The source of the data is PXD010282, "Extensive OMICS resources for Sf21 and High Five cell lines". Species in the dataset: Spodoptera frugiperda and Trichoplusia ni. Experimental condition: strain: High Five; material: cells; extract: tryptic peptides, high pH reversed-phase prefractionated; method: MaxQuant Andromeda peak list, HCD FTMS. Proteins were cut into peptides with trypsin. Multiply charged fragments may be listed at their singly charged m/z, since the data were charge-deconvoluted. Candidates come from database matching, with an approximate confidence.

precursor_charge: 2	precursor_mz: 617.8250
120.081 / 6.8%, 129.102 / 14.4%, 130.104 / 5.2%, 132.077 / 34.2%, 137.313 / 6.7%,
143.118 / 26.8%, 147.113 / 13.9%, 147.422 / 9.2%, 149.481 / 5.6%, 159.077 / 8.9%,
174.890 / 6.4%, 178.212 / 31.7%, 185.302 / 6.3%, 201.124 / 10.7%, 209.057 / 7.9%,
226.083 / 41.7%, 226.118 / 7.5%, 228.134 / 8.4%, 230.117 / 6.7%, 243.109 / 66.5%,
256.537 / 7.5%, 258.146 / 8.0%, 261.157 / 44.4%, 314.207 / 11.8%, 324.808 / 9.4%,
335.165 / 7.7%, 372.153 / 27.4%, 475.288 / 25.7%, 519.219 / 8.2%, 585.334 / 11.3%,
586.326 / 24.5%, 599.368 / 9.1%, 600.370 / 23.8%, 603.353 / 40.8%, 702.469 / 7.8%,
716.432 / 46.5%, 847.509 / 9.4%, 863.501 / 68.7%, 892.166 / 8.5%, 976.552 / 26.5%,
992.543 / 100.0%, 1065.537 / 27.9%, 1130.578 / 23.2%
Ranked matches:
1. NQEFIQTINK	0.99
Modifications: none | Precursor error: +0.1 ppm | Share of listed intensity explained: 61% | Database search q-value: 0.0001 | Organism: Trichoplusia ni | Stretches of unproven order: N1-Q2, T7-I8
Ion assignments:
147.113: y1
261.157: y2
475.288: y4
603.353: y5
716.432: y6
863.501: y7
992.543: y8
243.109: b2
372.153: b3
519.219: b4
129.102: y1-H2O
585.334: y5-H2O
586.326: y5-NH3
226.083: b2-NH3
228.134: int. IN
120.081: F immonium